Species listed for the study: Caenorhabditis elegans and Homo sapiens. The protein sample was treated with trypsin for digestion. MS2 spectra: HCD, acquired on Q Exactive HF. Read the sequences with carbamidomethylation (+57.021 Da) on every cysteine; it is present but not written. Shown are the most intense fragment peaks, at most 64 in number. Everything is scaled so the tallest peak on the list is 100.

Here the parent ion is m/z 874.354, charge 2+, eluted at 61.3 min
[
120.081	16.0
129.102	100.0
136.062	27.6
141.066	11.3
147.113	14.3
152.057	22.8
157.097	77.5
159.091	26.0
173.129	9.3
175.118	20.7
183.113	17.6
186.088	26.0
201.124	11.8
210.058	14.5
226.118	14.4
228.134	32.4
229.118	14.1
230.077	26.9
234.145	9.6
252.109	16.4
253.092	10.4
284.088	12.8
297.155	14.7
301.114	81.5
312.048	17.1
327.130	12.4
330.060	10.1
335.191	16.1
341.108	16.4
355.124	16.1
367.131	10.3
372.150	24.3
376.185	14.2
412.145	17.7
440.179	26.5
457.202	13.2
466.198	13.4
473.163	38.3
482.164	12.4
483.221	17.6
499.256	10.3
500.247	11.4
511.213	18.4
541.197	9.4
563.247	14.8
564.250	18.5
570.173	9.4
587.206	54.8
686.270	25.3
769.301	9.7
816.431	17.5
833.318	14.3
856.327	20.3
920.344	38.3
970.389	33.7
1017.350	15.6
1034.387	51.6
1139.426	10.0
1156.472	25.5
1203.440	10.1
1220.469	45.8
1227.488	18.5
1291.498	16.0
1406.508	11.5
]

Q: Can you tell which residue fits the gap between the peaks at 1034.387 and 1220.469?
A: Observed 186.082, residue mass 186.079, matched to tryptophan (W).

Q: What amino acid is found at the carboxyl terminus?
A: S = serine.

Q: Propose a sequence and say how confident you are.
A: GVANDAWNSM(ox)VNHDDS 99%

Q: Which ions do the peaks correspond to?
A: 473.163 (y4); 587.206 (y5); 686.270 (y6); 833.318 (y7); 920.344 (y8); 1034.387 (y9); 1220.469 (y10); 1291.498 (y11); 1406.508 (y12); 157.097 (b2); 228.134 (b3); 457.202 (b5); 570.173 (y5-NH3); 970.389 (y9-CH4SO); 1017.350 (y9-NH3); 1156.472 (y10-CH4SO); 1203.440 (y10-NH3); 440.179 (b5-NH3); 511.213 (b6-NH3); 129.102 (a2); 186.088 (int. AN); 230.077 (int. ND); 252.109 (int. NH); 253.092 (int. HD); 301.114 (int. AND); 372.150 (int. ANDA); 482.164 (int. NHDD); 159.091 (Imm-W)

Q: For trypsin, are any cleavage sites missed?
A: It has none.

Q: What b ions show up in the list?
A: b2, b3 and b5.